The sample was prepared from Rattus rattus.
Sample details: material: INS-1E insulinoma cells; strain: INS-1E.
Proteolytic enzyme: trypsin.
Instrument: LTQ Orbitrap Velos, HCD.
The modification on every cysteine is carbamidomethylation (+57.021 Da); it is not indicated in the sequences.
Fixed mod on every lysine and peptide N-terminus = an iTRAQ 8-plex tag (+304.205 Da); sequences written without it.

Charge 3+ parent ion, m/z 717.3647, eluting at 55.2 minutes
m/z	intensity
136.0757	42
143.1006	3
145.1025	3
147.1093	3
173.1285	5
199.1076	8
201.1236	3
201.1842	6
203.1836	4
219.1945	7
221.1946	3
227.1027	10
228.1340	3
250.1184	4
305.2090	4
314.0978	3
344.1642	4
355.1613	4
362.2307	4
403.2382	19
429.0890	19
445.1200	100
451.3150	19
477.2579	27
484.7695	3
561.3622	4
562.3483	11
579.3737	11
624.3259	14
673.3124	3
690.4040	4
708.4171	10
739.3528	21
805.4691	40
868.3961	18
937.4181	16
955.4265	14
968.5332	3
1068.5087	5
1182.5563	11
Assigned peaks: immonium Y 136.0757; y(4) 805.4691; b(2) 477.2579; b(4) 739.3528; y(4)++ 403.2382; y(1) 451.3150; b(5) 868.3961; b(6)-H2O 937.4181; b(6) 955.4265; b(3) 624.3259; y(2)-NH3 562.3483; y(2) 579.3737; b(8) 1182.5563; internal PE 227.1027; y(3) 708.4171; internal PE-CO 199.1076; internal SL-CO 173.1285; b(7) 1068.5087; y(3)-H2O 690.4040; cleaved tag 305.2090; internal PEQ 355.1613; b(1) 362.2307; y(2)-H2O 561.3622; internal SL 201.1236; internal LN 228.1340; y(5)++ 484.7695; y(5) 968.5332
Likeliest peptide: GDFDESLNYPEQK
Confidence in the match: 99%
Elemental formula: C81[13C]14H144N22[15N]2O32
Mass error: -3.1 ppm
Bonds covered: 12 of 12
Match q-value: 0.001
Protein: Vacuolar protein sorting-associated protein 29 (Vps29, B2RZ78)
Protein positions: 61-73
Residues whose order the peaks leave open: none